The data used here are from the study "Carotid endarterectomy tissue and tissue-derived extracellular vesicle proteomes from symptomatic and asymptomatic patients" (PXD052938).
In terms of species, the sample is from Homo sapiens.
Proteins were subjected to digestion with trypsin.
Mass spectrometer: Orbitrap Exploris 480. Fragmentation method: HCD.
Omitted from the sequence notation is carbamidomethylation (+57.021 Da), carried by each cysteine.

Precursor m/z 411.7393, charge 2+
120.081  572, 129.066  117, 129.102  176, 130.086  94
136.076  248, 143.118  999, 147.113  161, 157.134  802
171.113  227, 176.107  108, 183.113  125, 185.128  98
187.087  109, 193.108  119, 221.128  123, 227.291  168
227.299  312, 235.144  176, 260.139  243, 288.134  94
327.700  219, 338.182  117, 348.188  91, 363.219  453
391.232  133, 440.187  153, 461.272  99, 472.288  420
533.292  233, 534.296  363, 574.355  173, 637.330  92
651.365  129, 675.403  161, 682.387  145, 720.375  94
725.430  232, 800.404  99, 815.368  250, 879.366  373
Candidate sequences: {"FTIINSK": 0.99}
Modifications: none; Backbone bonds with an ion: 5 of 6; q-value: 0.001; Organism: Homo sapiens; Neutral mass: 821.464 Da; Order not fixed by the main ion series: N5-S6
Peak labels: 120.081 immonium F; 129.102 y1-H2O; 574.355 y5; 147.113 y1; 675.403 y6; 221.128 a2; 461.272 y4; 130.086 y1-NH3; 348.188 y3